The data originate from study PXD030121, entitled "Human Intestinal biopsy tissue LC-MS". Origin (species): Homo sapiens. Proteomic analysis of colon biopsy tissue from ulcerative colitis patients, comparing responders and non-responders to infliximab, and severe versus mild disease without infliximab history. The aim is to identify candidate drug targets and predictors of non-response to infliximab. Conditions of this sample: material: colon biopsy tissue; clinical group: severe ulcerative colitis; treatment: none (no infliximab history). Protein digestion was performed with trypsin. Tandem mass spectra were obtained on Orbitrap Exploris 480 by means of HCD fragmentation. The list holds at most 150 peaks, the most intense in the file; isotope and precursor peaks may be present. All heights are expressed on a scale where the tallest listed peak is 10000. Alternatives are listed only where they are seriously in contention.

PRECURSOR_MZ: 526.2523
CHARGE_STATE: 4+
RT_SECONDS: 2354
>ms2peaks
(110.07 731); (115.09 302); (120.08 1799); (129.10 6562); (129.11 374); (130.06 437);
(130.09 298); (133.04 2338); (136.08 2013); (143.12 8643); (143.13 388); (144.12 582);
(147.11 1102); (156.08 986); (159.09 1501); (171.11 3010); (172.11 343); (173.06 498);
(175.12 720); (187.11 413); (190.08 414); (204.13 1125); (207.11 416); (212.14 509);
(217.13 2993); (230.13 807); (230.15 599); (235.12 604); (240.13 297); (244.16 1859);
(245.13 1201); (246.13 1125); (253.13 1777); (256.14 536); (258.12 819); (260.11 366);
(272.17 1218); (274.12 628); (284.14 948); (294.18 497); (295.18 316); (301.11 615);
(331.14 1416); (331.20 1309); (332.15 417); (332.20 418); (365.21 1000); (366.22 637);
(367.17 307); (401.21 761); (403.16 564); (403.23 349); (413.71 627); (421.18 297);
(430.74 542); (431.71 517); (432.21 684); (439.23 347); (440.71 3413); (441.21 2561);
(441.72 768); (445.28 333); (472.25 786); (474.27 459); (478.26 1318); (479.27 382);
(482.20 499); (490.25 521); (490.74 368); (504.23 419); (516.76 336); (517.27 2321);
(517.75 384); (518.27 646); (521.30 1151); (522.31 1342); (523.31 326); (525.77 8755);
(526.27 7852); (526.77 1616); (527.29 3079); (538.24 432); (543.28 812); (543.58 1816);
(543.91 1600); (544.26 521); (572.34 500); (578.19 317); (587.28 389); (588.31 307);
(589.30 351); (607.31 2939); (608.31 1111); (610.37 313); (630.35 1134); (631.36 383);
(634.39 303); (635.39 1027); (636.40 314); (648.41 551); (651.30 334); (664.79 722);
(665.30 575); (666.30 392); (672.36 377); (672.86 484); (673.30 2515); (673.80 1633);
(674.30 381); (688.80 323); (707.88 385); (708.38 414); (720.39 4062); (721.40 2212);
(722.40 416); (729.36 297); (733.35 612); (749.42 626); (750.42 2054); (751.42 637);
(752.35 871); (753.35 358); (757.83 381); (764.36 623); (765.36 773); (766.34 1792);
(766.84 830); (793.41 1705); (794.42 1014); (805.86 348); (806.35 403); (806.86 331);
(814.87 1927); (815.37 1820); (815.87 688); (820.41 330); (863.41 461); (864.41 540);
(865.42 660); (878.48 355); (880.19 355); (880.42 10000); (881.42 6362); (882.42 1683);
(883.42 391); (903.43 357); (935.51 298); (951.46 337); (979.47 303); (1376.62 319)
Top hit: TKPFPWGDGNHTLFHNPH 98%
Modified residues: none | Elemental formula: C98H132N28O25 | Explained intensity: 16% | Source protein: Cytochrome c oxidase subunit 6A1, mitochondrial (COX6A1, P12074) | Protein's organism: Homo sapiens | Neutral mass: 2100.980 Da | Residues the ladder does not order: T1-K2, P3-F4, G7-D8, G9-H11, T12-L13
Assigned peaks:
y12++: 673.30
y14++: 814.87
y14++ isotope: 815.37
y14+++: 543.58
imm(F): 120.08
y13++: 766.34
y2: 253.13
y12++ isotope: 673.80
y14+++ isotope: 543.91
imm(W): 159.09
y1: 156.08
y13++ isotope: 766.84
imm(H): 110.07
y12-NH3++: 664.79
y14++ 2nd isotope: 815.87
y7: 865.42
b2: 230.15
y12-NH3++ isotope: 665.30
b2-H2O: 212.14
b4: 474.27
y4: 504.23
y14-NH3++: 806.35
y10++: 587.28
y12++ 2nd isotope: 674.30
y13-NH3++: 757.83
y14-H2O++: 805.86
y5: 651.30
y3: 367.17